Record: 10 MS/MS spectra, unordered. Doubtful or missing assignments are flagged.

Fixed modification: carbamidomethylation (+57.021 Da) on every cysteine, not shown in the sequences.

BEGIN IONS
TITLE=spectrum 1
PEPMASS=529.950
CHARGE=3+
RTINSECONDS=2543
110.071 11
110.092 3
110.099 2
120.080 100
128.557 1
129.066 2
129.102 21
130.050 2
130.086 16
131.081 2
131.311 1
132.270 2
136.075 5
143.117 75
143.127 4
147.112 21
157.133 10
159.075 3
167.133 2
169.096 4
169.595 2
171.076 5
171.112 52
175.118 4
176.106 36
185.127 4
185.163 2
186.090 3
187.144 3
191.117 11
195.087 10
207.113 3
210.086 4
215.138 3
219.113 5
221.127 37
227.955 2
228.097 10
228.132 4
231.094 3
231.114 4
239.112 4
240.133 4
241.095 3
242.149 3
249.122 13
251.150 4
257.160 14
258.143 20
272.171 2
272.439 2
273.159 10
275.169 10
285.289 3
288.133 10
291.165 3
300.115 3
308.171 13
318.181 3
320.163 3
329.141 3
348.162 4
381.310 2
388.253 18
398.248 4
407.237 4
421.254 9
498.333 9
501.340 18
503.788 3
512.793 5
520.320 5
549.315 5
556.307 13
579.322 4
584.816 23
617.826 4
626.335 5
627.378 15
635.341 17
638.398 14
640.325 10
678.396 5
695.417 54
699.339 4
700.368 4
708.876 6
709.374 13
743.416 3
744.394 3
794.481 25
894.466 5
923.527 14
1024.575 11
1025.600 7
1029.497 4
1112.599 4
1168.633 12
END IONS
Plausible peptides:
1. VAFTGSTEVGHLIQK via the M+1 peak (high, 90%)
Annotated peaks: 110.071 immonium H, 120.080 immonium F, 129.102 y1-H2O, 130.086 y1-NH3, 131.081 int TG-CO, 143.117 a2, 147.112 y1, 159.075 int TG, 171.112 b2, 191.117 int AF-CO, 195.087 int GH, 219.113 int AF, 221.127 int FT-CO, 231.094 int TE, 231.114 int FT-H2O, 242.149 int IQ, 249.122 int FT, 251.150 int HL, 257.160 y2-H2O, 258.143 y2-NH3, 275.169 y2, 308.171 int GHL, 318.181 b3, 388.253 y3, 407.237 int VGHL, 421.254 int GHLI, 501.340 y4, 503.788 y9-H2O++, 512.793 y9++, 556.307 y10++, 584.816 y11++, 626.335 y12-H2O++, 635.341 y12++, 638.398 y5, 678.396 y6-NH3, 695.417 y6, 700.368 y13-NH3++, 708.876 y13++, 709.374 y13++ iso1, 744.394 y14++, 794.481 y7, 923.527 y8, 1024.575 y9, 1168.633 y11

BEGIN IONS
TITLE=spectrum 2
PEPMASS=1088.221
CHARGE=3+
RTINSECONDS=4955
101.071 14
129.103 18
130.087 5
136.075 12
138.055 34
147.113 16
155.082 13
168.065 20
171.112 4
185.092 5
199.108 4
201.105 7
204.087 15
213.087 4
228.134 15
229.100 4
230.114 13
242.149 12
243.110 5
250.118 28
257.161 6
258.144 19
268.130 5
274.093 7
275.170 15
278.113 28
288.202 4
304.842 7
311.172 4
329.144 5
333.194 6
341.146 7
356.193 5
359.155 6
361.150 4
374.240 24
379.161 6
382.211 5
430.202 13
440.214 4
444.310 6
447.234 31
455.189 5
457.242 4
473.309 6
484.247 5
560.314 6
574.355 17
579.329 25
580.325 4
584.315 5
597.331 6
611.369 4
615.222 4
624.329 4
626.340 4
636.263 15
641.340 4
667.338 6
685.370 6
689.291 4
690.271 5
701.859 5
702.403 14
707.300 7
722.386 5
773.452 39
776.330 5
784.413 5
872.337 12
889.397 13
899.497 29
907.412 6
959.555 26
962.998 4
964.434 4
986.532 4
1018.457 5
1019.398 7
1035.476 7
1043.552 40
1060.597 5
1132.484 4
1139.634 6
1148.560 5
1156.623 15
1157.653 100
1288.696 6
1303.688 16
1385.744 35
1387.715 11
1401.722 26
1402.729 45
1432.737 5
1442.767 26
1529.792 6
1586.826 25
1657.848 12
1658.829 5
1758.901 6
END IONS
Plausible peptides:
1. NYTQEASLGALQNLTAGSGPMPTSVAQTVVQK via the M+1 peak (high, 90%)
Annotated peaks: 101.071 immonium Q, 129.103 y1-H2O, 130.087 y1-NH3, 136.075 immonium Y, 147.113 y1, 155.082 int GP, 171.112 int LG, 199.108 int PT, 201.105 int PM-CO, 228.134 int NL, 229.100 int PM, 230.114 int TQ, 242.149 int LQ, 243.110 int QN, 250.118 a2, 257.161 y2-H2O, 258.144 y2-NH3, 275.170 y2, 278.113 b2, 329.144 int QEA, 341.146 int TQE-H2O, 356.193 int LQN, 359.155 int TQE, 361.150 b3-H2O, 374.240 y3, 379.161 b3, 457.242 int QNLT, 473.309 y4, 574.355 y5, 579.329 y11++, 636.263 b5, 689.291 b6-H2O, 690.271 b6-NH3, 707.300 b6, 773.452 y7, 776.330 b7-H2O, 889.397 b8-H2O, 907.412 b8, 959.555 y9, 964.434 b9, 1018.457 b10-NH3, 1035.476 b10, 1060.597 y10, 1139.634 y11-H2O, 1148.560 b11, 1157.653 y11, 1288.696 y12, 1385.744 y13, 1442.767 y14, 1529.792 y15, 1586.826 y16, 1657.848 y17, 1758.901 y18

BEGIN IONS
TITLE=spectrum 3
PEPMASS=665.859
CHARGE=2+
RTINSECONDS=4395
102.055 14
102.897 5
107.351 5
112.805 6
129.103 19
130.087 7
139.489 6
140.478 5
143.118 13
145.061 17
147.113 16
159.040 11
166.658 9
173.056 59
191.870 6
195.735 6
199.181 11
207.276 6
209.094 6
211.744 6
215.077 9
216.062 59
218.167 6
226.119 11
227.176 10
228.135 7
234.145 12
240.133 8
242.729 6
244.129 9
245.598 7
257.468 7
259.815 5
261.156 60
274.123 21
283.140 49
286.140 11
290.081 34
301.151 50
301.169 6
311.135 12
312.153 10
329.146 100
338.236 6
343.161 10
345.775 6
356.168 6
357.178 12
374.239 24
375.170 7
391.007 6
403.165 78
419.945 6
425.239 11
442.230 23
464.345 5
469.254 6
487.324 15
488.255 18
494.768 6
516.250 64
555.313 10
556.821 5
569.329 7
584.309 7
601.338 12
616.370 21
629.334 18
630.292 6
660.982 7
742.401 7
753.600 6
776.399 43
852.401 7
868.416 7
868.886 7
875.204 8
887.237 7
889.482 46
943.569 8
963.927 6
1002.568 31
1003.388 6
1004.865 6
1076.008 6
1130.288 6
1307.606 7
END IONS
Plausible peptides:
1. (+43.01)-DGIILCELINK (very high, 99%)
Annotated peaks: 102.055 immonium E, 129.103 y1-H2O, 130.087 y1-NH3, 147.113 y1, 159.040 b1, 216.062 b2, 244.129 y2-NH3, 261.156 y2, 301.151 a3, 311.135 b3-H2O, 329.146 b3, 374.239 y3, 403.165 int LCE, 442.230 b4, 487.324 y4, 516.250 int ILCE, 555.313 b5, 616.370 y5, 776.399 y6, 889.482 y7, 1002.568 y8

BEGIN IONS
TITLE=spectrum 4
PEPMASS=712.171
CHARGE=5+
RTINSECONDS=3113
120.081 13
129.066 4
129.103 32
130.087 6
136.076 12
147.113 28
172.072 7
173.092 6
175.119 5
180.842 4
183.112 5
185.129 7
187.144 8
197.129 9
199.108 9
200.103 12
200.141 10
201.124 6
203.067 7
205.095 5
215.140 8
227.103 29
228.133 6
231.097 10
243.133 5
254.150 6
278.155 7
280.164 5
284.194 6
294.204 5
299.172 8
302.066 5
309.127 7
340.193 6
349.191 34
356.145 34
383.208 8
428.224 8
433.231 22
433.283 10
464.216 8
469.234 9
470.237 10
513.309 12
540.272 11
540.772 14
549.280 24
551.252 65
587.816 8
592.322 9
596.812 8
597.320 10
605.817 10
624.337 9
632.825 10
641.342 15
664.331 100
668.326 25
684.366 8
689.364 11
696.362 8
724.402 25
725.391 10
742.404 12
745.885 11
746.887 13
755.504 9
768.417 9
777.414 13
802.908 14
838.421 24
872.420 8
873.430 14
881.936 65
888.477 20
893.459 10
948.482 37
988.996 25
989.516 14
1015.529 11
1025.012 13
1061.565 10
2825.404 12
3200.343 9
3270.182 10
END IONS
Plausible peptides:
1. QSKPVTTPEEIAQVATISANGDKEIGNIISDAMK via the M+1 peak (high, 90%)
Annotated peaks: 129.103 y1-H2O, 130.087 y1-NH3, 147.113 y1, 172.072 int NG, 173.092 int AT, 183.112 int VT-H2O, 185.129 int IA, 187.144 int TI-CO, 197.129 int PV, 199.108 int TP, 200.103 int AQ, 200.141 int QV-CO, 201.124 int VT, 203.067 int SD, 215.140 int TI, 227.103 int PE, 228.133 int QV, 243.133 int EI, 278.155 y2, 299.172 int AQV, 349.191 y3, 356.145 int PEE, 464.216 y4, 540.272 b10-H2O++, 540.772 b10-NH3++, 549.280 b10++, 551.252 y5, 596.812 b11-H2O++, 605.817 b11++, 624.337 b6-NH3, 632.825 b12-NH3++, 641.342 b12++, 664.331 y6, 668.326 int PEEIAQ, 696.362 b13-H2O++, 724.402 b7-H2O, 725.391 b7-NH3, 742.404 b7, 745.885 y14++, 777.414 y7, 802.908 y15++, 838.421 y16++, 873.430 y17-NH3++, 881.936 y17++, 888.477 b17-H2O++, 948.482 y9, 988.996 y19++, 1015.529 y20-H2O++, 1025.012 b20-NH3++, 1061.565 y10

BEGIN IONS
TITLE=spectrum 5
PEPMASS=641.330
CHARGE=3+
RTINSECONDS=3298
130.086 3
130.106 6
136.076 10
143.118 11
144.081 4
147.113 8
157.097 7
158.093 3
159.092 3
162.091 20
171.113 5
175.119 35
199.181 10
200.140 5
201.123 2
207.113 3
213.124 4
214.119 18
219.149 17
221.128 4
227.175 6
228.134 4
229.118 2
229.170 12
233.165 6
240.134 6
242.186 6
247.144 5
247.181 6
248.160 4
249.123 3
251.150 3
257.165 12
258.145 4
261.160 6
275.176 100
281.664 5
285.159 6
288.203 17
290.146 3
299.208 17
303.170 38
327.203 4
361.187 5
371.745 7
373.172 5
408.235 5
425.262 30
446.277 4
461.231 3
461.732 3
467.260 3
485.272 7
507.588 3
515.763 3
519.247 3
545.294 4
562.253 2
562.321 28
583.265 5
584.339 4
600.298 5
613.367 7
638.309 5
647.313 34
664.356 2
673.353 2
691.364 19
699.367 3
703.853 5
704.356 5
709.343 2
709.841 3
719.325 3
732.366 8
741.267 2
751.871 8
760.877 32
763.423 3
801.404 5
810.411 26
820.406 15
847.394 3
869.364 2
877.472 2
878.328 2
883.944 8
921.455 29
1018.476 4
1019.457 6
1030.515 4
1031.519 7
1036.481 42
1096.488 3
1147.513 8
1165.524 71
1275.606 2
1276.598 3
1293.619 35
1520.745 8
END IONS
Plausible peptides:
1. (+42.01)-IFVGGIKEDTEEHHLR (low, 50%)
2. (+42.01)-LFVGGIKEDTEEHHLR (low, 50%)
Leucine and isoleucine cannot be told apart here.
Annotated peaks (top candidate): 143.118 int GI-CO, 157.097 int VG, 158.093 y1-NH3, 171.113 int GI, 175.119 y1, 214.119 int VGG, 219.149 int FV-CO, 228.134 int GGI, 240.134 int KE-H2O, 242.186 int IK, 247.144 int FV, 251.150 int HL, 258.145 int KE, 275.176 a2, 281.664 y4++, 285.159 b2-H2O, 288.203 y2, 299.208 int GIK, 303.170 b2, 327.203 int VGGI, 361.187 int FVGG, 373.172 int KED, 408.235 y3-NH3, 425.262 y3, 461.231 y7++, 461.732 y7++ iso1, 507.588 y13+++, 545.294 y4-NH3, 562.321 y4, 583.265 y9++, 638.309 y10-H2O++, 647.313 y10++, 673.353 y5-H2O, 691.364 y5, 703.853 y11++, 704.356 y11++ iso1, 732.366 y12++, 751.871 y13-H2O++, 760.877 y13++, 801.404 y14-H2O++, 810.411 y14++, 820.406 y6, 883.944 y15++, 921.455 y7, 1018.476 y8-H2O, 1019.457 y8-NH3, 1036.481 y8, 1147.513 y9-H2O, 1165.524 y9, 1275.606 y10-H2O, 1276.598 y10-NH3, 1293.619 y10, 1520.745 y13

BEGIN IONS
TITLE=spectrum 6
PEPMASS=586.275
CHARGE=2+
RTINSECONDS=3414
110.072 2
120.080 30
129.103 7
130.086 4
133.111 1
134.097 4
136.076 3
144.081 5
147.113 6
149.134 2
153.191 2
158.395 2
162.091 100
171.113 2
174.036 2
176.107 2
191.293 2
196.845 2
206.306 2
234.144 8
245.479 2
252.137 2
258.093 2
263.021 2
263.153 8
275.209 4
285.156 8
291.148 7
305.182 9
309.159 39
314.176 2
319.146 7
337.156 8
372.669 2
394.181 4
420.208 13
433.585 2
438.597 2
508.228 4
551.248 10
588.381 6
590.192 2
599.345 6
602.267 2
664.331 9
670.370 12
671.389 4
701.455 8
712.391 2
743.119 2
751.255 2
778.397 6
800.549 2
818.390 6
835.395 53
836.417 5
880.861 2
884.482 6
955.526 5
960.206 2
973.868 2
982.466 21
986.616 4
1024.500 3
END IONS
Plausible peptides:
1. (+42.01)-FFGNLMDASK (very high, 99%)
Annotated peaks: 120.080 immonium F, 129.103 y1-H2O, 130.086 y1-NH3, 147.113 y1, 162.091 a1, 234.144 y2, 285.156 int GNL, 305.182 y3, 309.159 a2, 319.146 b2-H2O, 337.156 b2, 394.181 b3, 420.208 y4, 508.228 b4, 551.248 y5, 664.331 y6, 835.395 y8, 982.466 y9

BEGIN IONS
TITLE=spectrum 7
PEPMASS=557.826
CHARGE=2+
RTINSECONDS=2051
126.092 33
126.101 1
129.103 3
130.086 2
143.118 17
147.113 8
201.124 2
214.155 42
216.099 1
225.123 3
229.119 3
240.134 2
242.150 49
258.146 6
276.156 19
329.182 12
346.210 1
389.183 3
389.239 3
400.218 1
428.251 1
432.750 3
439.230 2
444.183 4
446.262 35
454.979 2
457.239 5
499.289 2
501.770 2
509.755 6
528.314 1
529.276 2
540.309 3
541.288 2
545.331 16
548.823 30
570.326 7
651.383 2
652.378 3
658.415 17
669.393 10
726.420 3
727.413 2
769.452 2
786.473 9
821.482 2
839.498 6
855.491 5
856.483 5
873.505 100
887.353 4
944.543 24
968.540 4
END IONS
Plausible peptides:
1. (+42.01)-KASQLVGIEK (very high, 99%)
Annotated peaks: 129.103 y1-H2O, 130.086 y1-NH3, 143.118 a1, 147.113 y1, 214.155 a2, 216.099 int SQ, 225.123 b2-NH3, 242.150 b2, 258.146 y2-H2O, 276.156 y2, 329.182 b3, 389.239 y3, 400.218 int ASQL, 428.251 y4-H2O, 439.230 b4-H2O, 446.262 y4, 457.239 b4, 545.331 y5, 548.823 precursor-H2O++, 570.326 b5, 651.383 b6-H2O, 658.415 y6, 669.393 b6, 726.420 b7, 769.452 y7-NH3, 786.473 y7, 821.482 b8-H2O, 839.498 b8, 855.491 y8-H2O, 856.483 y8-NH3, 873.505 y8, 944.543 y9, 968.540 b9

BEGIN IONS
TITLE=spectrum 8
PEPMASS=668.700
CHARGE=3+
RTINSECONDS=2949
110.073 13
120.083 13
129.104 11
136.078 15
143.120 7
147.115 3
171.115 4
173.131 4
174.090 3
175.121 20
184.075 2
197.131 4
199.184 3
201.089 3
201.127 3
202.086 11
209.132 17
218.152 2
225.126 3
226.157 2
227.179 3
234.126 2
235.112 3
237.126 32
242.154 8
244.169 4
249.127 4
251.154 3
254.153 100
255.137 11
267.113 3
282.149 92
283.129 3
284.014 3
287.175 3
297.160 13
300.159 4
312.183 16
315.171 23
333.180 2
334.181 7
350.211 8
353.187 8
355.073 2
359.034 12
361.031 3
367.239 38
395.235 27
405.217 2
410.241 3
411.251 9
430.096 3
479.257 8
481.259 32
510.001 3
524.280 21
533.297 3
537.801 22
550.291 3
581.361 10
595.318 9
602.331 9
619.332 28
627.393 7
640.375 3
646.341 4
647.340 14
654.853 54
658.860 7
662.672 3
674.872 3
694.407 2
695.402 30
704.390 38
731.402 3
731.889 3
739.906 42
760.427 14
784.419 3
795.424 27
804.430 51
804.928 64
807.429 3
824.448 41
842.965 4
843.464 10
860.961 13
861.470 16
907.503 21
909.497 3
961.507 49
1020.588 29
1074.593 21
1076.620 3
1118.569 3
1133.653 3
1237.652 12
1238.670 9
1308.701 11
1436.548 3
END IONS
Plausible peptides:
1. (+42.01)-QILEAVAYLHENGIVHR (very high, 99%)
Annotated peaks: 110.073 immonium H, 136.078 immonium Y, 143.120 int AV-CO, 171.115 int AV, 175.121 y1, 199.184 int IL-CO, 201.089 int EA, 227.179 int IL, 235.112 int AY, 242.154 int AVA, 251.154 int LH, 267.113 int HE, 282.149 int EAV-H2O, 300.159 int EAV, 312.183 y2, 334.181 int VAY, 405.217 int AVAY, 411.251 y3, 481.259 y8++, 537.801 y9++, 581.361 y5, 619.332 y10++, 646.341 b11-H2O++, 654.853 y11++, 695.402 y6, 704.390 y12++, 731.402 y13-NH3++, 739.906 y13++, 795.424 y14-H2O++, 804.430 y14++, 804.928 y14++ iso1, 807.429 y7-NH3, 824.448 y7, 961.507 y8, 1074.593 y9, 1237.652 y10, 1308.701 y11

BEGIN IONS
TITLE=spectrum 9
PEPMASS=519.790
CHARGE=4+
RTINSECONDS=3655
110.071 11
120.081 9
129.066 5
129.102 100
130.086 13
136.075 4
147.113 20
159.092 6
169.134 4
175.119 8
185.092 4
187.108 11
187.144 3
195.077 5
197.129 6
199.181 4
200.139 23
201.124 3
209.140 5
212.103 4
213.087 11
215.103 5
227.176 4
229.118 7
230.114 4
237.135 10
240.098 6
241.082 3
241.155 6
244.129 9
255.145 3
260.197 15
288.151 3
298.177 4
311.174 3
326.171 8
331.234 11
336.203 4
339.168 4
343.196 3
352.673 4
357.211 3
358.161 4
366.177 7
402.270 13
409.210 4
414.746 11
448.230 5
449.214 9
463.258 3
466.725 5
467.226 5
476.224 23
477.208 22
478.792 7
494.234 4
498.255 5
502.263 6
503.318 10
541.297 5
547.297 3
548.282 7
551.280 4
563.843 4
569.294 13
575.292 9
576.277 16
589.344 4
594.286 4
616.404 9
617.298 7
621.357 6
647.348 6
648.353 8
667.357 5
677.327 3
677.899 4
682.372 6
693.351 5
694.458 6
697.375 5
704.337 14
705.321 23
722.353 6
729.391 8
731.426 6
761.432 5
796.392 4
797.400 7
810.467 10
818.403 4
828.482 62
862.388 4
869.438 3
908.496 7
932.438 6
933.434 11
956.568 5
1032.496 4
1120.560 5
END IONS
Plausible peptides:
1. QQ(+0.98)VHVELDVAKPDLTAALK (very high, 99%)
Annotated peaks: 110.071 immonium H, 129.102 y1-H2O, 130.086 y1-NH3, 147.113 y1, 185.092 int PD-CO, 187.108 int DV-CO, 200.139 int AK, 201.124 int Q(+0.98)V-CO, 209.140 int VH-CO, 213.087 int PD, 215.103 int DV, 229.118 int Q(+0.98)V, 230.114 a2, 237.135 int VH, 240.098 b2-H2O, 241.082 b2-NH3, 244.129 int TAA, 260.197 y2, 288.151 b5-H2O++, 326.171 int PDL, 331.234 y3, 336.203 int VHV, 339.168 b3-H2O, 352.673 b6-H2O++, 357.211 y7-H2O++, 358.161 int ELD, 366.177 int Q(+0.98)VH, 402.270 y4, 409.210 b7-H2O++, 414.746 y8++, 466.725 b8-H2O++, 467.226 b8-H2O++ iso1, 476.224 b4-H2O, 477.208 b4-NH3, 478.792 y9++, 494.234 b4, 498.255 int PDLTA, 503.318 y5, 563.843 y11++, 569.294 int PDLTAA, 575.292 b5-H2O, 576.277 b5-NH3, 616.404 y6, 621.357 y12++, 677.899 y13++, 704.337 b6-H2O, 705.321 b6-NH3, 722.353 b6, 731.426 y7, 810.467 y8-H2O, 818.403 b7-NH3, 828.482 y8, 932.438 b8-H2O, 933.434 b8-NH3, 956.568 y9, 1032.496 b9-NH3, 1120.560 b10

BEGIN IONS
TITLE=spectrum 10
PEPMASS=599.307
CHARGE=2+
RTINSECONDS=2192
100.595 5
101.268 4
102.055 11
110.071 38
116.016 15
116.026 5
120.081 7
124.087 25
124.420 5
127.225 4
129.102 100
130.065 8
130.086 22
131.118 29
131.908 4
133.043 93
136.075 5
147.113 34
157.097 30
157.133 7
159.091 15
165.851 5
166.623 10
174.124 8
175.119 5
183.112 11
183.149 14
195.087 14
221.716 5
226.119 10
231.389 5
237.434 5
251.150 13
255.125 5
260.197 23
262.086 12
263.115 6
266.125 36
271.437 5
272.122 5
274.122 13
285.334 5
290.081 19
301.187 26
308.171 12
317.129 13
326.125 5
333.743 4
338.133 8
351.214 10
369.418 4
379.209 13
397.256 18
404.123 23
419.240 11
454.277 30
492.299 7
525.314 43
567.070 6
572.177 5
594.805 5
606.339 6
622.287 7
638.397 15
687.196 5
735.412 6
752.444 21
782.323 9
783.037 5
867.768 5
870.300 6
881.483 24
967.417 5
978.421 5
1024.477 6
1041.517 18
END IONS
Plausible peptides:
1. (+43.01)-LCENIAGHLK (very high, 99%)
Annotated peaks: 102.055 immonium E, 110.071 immonium H, 129.102 a1, 130.086 y1-NH3, 133.043 immonium C(cam), 147.113 y1, 157.097 b1, 195.087 int GH, 251.150 int HL, 260.197 y2, 262.086 int CE-CO, 266.125 int AGH, 290.081 int CE, 308.171 int GHL, 317.129 b2, 379.209 int IAGH, 397.256 y3, 404.123 int CEN, 454.277 y4, 525.314 y5, 638.397 y6, 735.412 y7-NH3, 752.444 y7, 881.483 y8, 1041.517 y9

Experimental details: The sample was prepared from Homo sapiens. The proteins underwent trypsin digestion. Fragmentation | HCD.